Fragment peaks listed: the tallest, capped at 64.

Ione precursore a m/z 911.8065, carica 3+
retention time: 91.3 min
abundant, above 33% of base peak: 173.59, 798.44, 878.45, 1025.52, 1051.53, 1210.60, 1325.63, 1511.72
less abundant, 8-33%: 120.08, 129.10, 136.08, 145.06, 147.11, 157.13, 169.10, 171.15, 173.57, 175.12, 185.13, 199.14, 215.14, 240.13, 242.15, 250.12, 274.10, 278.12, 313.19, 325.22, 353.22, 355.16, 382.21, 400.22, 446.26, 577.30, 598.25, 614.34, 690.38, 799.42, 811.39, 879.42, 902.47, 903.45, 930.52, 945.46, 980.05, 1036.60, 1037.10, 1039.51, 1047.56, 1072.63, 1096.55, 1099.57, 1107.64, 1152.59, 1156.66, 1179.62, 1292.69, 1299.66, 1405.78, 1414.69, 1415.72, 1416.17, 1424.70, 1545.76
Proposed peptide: SGEC(+45.99)PAALVGGINLLLKPNTSVQFMK, 0.90
PTMs: methylthio (MMTS) blocking on C4
Molecular formula: C120H201N31O35S3
Calculated mass: 2732.4064 Da
Precursor mass error: -3.2 ppm
Share of listed intensity explained: 23%
Bond coverage: 11 of 25
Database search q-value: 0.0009
Protein: Fatty acid synthase (Fasn, P19096)
Protein's organism: Mus musculus
Precursor neutral mass: 2732.398 Da
Order not shown by the fragments: S1-G2, C4-P5, G10-L14, P18-M25
Peak identities: 120.08: Imm-F, 129.10: y1-H2O, 145.06: b2, 147.11: y1, 274.10: b3, 930.52: y17++, 980.05: y18++, 1036.60: y19++, 1037.10: y19++ isotope, 1051.53: y9, 1107.64: y21++, 1179.62: y10, 1292.69: y11, 1405.78: y12, 1424.70: b15-NH3
Apparently also in the isolation window: ALQSVDNAFGMLMEGLK (2+, m/z 912.46): 185.13: b2, 313.19: b3, 400.22: b4, 446.26: y4, 577.30: y5, 690.38: y6, 878.45: y8, 1025.52: y9, 1096.55: y10, 1210.60: y11, 1511.72: y14

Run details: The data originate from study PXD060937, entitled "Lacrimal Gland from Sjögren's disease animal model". Organism(s): Mus musculus. Recorded for this sample: material: lacrimal gland; strain: NOR/LtJ (NOD-derived); health: Sjögren's disease model (dry eye); time: 38 weeks of age; extract: urea lysate, S-Trap tryptic digest. The protease used was trypsin. Instrument: Orbitrap Fusion ETD (fragmentation by HCD).